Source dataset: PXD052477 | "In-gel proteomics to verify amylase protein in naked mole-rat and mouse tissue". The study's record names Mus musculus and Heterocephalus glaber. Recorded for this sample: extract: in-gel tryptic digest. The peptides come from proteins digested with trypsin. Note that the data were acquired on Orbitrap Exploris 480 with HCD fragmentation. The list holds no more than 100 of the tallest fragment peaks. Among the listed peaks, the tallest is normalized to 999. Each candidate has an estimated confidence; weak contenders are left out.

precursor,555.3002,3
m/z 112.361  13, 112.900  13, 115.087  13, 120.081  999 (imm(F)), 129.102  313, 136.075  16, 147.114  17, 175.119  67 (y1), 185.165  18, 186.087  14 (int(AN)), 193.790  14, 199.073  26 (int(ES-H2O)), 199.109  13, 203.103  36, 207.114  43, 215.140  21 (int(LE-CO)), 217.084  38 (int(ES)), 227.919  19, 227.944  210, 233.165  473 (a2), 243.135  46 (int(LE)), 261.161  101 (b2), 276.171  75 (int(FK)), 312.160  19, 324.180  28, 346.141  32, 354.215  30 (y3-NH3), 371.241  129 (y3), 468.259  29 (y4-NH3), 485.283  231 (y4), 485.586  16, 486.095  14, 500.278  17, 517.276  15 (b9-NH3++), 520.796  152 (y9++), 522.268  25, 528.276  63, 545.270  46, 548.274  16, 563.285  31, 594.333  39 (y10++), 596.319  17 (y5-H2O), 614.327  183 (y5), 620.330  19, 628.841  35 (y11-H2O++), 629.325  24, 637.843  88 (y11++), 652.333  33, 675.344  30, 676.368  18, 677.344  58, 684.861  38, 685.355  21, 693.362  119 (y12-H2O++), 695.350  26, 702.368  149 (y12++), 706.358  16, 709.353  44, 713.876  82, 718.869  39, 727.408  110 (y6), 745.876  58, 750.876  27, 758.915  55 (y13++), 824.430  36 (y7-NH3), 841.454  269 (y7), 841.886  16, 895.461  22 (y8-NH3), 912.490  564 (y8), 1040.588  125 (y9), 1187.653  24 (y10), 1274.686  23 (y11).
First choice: FLESFKANLENPVR [very strong, 99%]
PTMs: none | Elemental formula: C76H118N20O22 | Explained intensity: 73% | Bond coverage: 12 of 13 | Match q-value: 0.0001 | Observed mass: 1662.879 Da | Order not shown by the fragments: P12-V13